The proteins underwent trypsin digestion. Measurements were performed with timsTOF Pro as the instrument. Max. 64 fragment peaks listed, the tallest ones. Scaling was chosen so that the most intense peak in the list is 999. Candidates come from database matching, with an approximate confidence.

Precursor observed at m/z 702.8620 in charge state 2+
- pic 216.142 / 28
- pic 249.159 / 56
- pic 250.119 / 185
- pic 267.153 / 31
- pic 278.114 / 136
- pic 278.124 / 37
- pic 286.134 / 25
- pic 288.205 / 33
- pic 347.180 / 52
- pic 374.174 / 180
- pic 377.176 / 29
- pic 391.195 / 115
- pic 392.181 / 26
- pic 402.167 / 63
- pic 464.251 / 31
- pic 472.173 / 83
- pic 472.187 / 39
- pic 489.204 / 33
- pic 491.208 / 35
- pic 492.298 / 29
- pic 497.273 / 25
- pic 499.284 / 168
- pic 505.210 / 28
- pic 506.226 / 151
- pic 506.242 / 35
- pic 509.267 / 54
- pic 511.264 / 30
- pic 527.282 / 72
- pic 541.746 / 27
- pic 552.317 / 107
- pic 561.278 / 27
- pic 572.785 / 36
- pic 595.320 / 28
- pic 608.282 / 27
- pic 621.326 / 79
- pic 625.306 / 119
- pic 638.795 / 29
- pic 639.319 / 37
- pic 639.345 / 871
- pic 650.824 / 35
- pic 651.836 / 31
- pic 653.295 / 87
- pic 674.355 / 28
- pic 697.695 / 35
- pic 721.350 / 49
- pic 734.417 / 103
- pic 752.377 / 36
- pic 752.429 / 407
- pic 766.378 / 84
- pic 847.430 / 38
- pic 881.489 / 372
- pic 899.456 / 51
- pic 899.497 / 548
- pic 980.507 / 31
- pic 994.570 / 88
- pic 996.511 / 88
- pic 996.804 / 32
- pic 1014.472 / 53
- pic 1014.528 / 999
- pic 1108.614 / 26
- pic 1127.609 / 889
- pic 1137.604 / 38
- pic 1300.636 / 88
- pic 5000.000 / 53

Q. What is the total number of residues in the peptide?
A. The peptide is 11 residues long.

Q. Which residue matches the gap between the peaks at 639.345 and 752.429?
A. Peak-to-peak difference 113.084; matches leucine or isoleucine (L/I), residue mass 113.084.

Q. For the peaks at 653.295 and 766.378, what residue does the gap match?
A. The two peaks differ by 113.083; this matches leucine or isoleucine (L/I), residue mass 113.084.

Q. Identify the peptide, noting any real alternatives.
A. NYLDFISTYLR
ID confidence: very high, 99%
Runners-up: none in contention

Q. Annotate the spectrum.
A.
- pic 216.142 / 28 ?
- pic 249.159 / 56 ?
- pic 250.119 / 185 a(2)
- pic 267.153 / 31 ?
- pic 278.114 / 136 b(2)
- pic 278.124 / 37 ?
- pic 286.134 / 25 ?
- pic 288.205 / 33 y(2)
- pic 347.180 / 52 ?
- pic 374.174 / 180 b(3)-17
- pic 377.176 / 29 ?
- pic 391.195 / 115 b(3)
- pic 392.181 / 26 internal YLD
- pic 402.167 / 63 ?
- pic 464.251 / 31 ?
- pic 472.173 / 83 ?
- pic 472.187 / 39 ?
- pic 489.204 / 33 b(4)-17
- pic 491.208 / 35 ?
- pic 492.298 / 29 ?
- pic 497.273 / 25 ?
- pic 499.284 / 168 ?
- pic 505.210 / 28 ?
- pic 506.226 / 151 b(4)
- pic 506.242 / 35 ?
- pic 509.267 / 54 ?
- pic 511.264 / 30 ?
- pic 527.282 / 72 ?
- pic 541.746 / 27 ?
- pic 552.317 / 107 y(4)
- pic 561.278 / 27 ?
- pic 572.785 / 36 ?
- pic 595.320 / 28 ?
- pic 608.282 / 27 ?
- pic 621.326 / 79 y(5)-18
- pic 625.306 / 119 ?
- pic 638.795 / 29 ?
- pic 639.319 / 37 ?
- pic 639.345 / 871 y(5)
- pic 650.824 / 35 ?
- pic 651.836 / 31 ?
- pic 653.295 / 87 b(5)
- pic 674.355 / 28 ?
- pic 697.695 / 35 ?
- pic 721.350 / 49 ?
- pic 734.417 / 103 y(6)-18
- pic 752.377 / 36 ?
- pic 752.429 / 407 y(6)
- pic 766.378 / 84 b(6)
- pic 847.430 / 38 ?
- pic 881.489 / 372 y(7)-18
- pic 899.456 / 51 ?
- pic 899.497 / 548 y(7)
- pic 980.507 / 31 ?
- pic 994.570 / 88 ?
- pic 996.511 / 88 y(8)-18
- pic 996.804 / 32 ?
- pic 1014.472 / 53 ?
- pic 1014.528 / 999 y(8)
- pic 1108.614 / 26 ?
- pic 1127.609 / 889 y(9)
- pic 1137.604 / 38 ?
- pic 1300.636 / 88 ?
- pic 5000.000 / 53 ?

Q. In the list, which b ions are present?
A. b2, b3, b4, b5 and b6.

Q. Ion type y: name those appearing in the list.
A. y2, y4, y5, y6, y7, y8 and y9.

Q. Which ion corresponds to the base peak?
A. Ion y(8) is the peak at m/z 1014.528: the last 8 residues (DFISTYLR), charge 1+.

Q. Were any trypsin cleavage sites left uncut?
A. None.